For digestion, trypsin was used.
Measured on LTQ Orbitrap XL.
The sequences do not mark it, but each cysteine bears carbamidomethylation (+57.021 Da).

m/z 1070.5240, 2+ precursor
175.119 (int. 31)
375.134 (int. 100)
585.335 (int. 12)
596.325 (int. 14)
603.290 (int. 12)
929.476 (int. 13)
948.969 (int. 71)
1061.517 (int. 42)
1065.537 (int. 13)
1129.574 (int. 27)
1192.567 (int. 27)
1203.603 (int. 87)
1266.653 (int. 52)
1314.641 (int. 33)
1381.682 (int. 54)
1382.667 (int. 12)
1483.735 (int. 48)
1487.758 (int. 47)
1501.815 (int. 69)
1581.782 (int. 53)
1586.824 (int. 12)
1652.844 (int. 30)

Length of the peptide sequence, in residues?
Peptide length = 18 residues.

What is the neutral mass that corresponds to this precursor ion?
From (m/z − 1.00728) × 2 we get 2139.033 Da.

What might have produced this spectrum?
* DMQIASLDHSLWFHGNLR, probability 0.99

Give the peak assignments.
  175.119 y1
  375.134 b3
  596.325 y5
  929.476 y7
  1061.517 parent-H2O(2+)
  1129.574 y9
  1266.653 y10
  1381.682 y11
  1581.782 y13
  1652.844 y14

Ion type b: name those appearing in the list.
b3.

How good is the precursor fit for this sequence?
The theoretical m/z is 1070.5233, which gives an error of +0.7 ppm.